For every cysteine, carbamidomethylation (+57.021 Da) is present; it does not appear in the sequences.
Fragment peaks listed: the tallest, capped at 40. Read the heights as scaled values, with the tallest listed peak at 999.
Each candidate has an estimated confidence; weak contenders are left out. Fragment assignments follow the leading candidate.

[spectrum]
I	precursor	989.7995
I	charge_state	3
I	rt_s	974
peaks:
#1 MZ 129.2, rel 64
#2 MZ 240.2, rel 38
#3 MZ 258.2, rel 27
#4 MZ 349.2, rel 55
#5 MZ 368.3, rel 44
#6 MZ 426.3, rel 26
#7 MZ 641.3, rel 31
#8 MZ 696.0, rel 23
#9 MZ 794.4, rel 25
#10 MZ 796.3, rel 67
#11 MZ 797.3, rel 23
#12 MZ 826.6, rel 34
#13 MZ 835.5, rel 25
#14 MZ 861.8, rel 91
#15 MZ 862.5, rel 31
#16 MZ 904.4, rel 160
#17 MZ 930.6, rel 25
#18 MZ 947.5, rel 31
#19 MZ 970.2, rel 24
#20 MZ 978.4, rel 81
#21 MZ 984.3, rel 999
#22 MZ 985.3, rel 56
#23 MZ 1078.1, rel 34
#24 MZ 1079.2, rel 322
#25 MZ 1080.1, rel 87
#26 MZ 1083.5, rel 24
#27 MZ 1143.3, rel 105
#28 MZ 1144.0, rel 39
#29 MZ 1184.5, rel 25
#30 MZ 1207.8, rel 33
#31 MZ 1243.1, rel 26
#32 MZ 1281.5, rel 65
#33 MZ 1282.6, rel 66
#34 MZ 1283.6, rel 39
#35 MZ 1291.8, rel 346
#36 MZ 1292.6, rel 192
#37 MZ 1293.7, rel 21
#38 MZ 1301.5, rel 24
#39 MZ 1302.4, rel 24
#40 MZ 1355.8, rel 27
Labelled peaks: no ion series assigned
Likeliest peptide: unassigned
Measured neutral mass: 2966.377 Da

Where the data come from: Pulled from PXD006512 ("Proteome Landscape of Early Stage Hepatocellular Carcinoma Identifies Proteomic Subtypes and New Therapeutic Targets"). The biological source of the sample is Homo sapiens. The protein sample was treated with trypsin for digestion. The measurements used Orbitrap Fusion as the mass spectrometer and HCD for fragmentation. Fragment tolerance: 0.5 m/z.